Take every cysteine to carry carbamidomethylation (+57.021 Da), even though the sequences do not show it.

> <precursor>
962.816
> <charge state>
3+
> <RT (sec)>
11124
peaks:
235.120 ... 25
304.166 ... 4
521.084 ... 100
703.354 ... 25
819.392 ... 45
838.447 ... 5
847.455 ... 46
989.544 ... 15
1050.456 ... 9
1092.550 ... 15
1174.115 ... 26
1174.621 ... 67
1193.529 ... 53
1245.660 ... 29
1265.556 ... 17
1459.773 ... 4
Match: GFVYVHPYDDPHTIAGQGTVAMEILR (0.90)
Mods: none; Calculated mass: 2885.4170 Da; Intensity explained: 59%; Bonds covered: 6 of 25; Protein: L-threonine dehydratase (ilvA-II, Q88CN1)
Marked peaks: 989.54: y9+, 1174.62: y11+, 1245.66: y12+, 847.46: y16++, 1092.55: y20++, 304.17: b3+, 703.35: b6+, 1193.53: b10+, 838.45: y16-H2O++, 235.12: int(HP)

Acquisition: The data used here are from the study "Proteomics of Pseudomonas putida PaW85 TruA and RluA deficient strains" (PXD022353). The sample under study is from Pseudomonas putida KT2440. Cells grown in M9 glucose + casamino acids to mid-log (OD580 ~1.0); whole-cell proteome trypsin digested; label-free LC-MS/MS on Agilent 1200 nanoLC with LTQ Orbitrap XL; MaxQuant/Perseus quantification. Sample conditions: strain: PaW85 (KT2440 isogenic); material: whole cells; genotype: rluA deletion; medium: M9 glucose + casamino acids; time: mid-log phase. The digestion used trypsin. The peptides were measured on LTQ Orbitrap XL.